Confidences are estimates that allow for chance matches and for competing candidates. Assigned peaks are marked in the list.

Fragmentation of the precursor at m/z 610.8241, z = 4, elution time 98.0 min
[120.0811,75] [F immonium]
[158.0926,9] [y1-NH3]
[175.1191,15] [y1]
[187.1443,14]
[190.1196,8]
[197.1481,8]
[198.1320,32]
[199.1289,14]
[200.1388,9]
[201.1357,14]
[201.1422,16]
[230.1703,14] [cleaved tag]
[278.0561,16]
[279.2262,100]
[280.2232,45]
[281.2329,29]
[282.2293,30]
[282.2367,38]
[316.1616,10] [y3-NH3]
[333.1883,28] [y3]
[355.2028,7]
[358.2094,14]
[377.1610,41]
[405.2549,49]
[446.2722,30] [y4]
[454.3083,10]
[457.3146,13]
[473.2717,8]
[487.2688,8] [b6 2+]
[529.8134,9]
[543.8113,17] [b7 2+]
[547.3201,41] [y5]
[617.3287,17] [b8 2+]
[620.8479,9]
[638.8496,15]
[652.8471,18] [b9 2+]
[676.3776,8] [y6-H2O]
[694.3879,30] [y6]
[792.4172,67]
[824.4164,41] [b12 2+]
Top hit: (+229.16)-EVDRPFLM(+15.99)AVEDVFTITGR 99%
Modified residues: a TMT 6/10/11-plex tag on the N-terminus and oxidation on M8; Formula: C106[13C]4H175N26[15N]O33S; Protein: Elongation factor Tu (tuf, P33171); Protein positions: 216-234

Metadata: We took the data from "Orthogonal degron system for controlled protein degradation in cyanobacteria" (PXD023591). The sample analysed here came from Synechococcus elongatus PCC 7942 = FACHB-805. The study installs and optimizes an orthogonal degron system for inducible, controlled protein degradation in the cyanobacterium Synechococcus elongatus PCC 7942. Proteome-wide effects were assessed by TMT-labelled quantitative proteomics comparing uninduced cultures with cultures induced for 2 h and 4 h, three replicates each, all multiplexed in one run. Acetone precipitation, TFE-assisted reduction/alkylation, trypsin/LysC digestion, C18 StageTip cleanup, TMT labelling and pooling; nanoLC C18 125-min gradient on Q Exactive HF-X, top-15 HCD DDA. Sample details: strain: PCC 7942; method: TMT labelling, nanoLC-MS/MS Q Exactive HF-X, HCD DDA; mixed conditions: uninduced, 2 h induced, 4 h induced degron system (3 replicates each). The digesting enzyme was trypsin.